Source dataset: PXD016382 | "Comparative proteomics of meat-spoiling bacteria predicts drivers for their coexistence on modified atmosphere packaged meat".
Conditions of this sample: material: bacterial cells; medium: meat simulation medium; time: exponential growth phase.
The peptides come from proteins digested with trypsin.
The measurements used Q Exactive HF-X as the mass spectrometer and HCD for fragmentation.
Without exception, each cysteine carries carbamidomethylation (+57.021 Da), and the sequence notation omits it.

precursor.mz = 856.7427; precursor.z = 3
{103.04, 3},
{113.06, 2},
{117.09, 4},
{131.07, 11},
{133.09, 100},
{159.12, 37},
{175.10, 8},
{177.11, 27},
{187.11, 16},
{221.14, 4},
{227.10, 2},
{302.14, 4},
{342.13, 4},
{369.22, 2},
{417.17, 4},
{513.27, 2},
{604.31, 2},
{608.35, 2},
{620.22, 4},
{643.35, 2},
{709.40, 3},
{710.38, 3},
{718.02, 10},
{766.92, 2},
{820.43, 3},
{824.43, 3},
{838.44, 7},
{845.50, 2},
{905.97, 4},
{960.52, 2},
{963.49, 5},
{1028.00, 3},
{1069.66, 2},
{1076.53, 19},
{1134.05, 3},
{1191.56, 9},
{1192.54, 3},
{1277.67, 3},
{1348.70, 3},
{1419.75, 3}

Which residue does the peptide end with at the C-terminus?
R (arginine).

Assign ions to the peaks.
* 604.31 = y5
* 845.50 = y7
* 960.52 = y8
* 1277.67 = y11
* 1348.70 = y12
* 1419.75 = y13
* 710.38 = y13^2+
* 766.92 = y14^2+
* 824.43 = y15^2+
* 905.97 = y16^2+
* 963.49 = y17^2+
* 1028.00 = y18^2+
* 1076.53 = y19^2+
* 1134.05 = y20^2+
* 1191.56 = y21^2+
* 187.11 = b2
* 302.14 = b3
* 417.17 = b4
* 159.12 = a2
* 342.13 = DPE internal
* 620.22 = PEDYD internal

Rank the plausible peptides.
SVDDPEDYDIAASMVDKLTQAER, 99%

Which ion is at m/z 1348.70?
Peak at m/z 1348.70, assigned y12: the last 12 residues (ASMVDKLTQAER), charge 1+.